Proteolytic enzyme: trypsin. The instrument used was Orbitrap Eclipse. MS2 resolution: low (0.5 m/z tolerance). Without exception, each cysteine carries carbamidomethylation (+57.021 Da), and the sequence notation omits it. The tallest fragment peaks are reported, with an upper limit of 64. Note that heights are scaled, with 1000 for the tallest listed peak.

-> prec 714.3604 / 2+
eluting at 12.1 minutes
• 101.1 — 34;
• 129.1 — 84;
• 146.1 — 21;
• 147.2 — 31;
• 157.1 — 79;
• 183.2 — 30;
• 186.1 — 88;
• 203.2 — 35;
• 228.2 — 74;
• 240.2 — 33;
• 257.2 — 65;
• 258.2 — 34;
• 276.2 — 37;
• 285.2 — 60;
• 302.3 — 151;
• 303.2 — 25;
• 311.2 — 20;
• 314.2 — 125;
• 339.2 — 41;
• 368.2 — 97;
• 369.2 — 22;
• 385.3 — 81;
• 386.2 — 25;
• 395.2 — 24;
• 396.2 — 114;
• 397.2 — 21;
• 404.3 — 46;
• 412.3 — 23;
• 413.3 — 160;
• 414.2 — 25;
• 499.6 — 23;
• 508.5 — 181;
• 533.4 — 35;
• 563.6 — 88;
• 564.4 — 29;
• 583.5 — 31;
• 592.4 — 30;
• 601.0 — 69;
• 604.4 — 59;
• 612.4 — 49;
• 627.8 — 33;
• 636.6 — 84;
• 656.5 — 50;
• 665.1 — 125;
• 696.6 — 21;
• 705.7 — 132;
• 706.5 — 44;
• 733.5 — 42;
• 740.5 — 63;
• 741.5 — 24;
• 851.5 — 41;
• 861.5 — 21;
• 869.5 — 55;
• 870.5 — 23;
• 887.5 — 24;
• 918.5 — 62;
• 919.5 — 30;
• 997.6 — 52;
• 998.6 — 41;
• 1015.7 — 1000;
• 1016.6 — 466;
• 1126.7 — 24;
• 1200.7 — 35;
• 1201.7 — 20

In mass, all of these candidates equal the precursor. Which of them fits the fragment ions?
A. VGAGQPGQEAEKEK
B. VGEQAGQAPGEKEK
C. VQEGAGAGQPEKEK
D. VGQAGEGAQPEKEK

(A)
Matched b and y ions per candidate: 18 for A, 9 for B, 9 for C and 11 for D.

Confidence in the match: almost certain
Fragment annotation:
ion	m/z
a2 or y1-H2O	129.1
y1	147.2
b2	157.1
b3	228.2
a4	257.2
y2	276.2
b4	285.2
a5	385.3
b5-H2O	395.2
b5-NH3	396.2
b5-NH3 M+1	397.2
y3	404.3
b5	413.3
b5 M+1	414.2
y9(2+)	508.5
y4	533.4
y10-H2O(2+)	563.6
y11(2+)	601.0
y5	604.4
y12(2+)	636.6
y13(2+)	665.1
precursor-H2O(2+)	705.7
y6	733.5
y7	861.5
y8	918.5
y8 M+1	919.5
y9-H2O	997.6
y9	1015.7
y9 M+1	1016.6
y10-NH3	1126.7
y11	1200.7
y11 M+1	1201.7